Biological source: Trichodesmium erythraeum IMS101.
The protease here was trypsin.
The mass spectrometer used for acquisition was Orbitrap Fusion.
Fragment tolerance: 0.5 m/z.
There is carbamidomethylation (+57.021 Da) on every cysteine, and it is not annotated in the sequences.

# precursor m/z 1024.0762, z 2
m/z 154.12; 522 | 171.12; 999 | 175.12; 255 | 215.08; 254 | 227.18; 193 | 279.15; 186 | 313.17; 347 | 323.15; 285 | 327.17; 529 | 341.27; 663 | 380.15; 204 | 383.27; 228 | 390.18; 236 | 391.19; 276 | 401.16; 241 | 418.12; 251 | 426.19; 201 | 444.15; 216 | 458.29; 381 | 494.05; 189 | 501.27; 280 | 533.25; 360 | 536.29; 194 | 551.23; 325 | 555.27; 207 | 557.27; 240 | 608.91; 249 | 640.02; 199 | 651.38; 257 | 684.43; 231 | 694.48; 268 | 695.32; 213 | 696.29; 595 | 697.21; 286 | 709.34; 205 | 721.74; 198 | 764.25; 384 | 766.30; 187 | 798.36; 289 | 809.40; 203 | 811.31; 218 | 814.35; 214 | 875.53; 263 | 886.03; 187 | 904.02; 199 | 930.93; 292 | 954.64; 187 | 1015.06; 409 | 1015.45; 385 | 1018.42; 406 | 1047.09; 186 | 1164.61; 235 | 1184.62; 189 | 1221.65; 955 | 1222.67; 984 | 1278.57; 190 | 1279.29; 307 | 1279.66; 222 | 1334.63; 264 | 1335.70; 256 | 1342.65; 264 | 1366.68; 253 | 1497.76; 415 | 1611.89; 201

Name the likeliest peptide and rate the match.
QLGHNYIGTEHLLLGLIR
How sure: confident, 99%

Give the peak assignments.
ion	m/z
y1	175.12
y3	401.16
y4	458.29
y6	684.43
y10	1164.61
y11	1221.65
y12	1334.63
y13	1497.76
y14	1611.89
b10++	557.27
y3-H2O	383.27
b4-H2O	418.12
b5-NH3	533.25
b6-NH3	696.29
b7-NH3	809.40
a7	798.36
parent-H2O++	1015.06
b6-NH3 iso1	697.21
y12 iso1	1335.70

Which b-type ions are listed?
b10.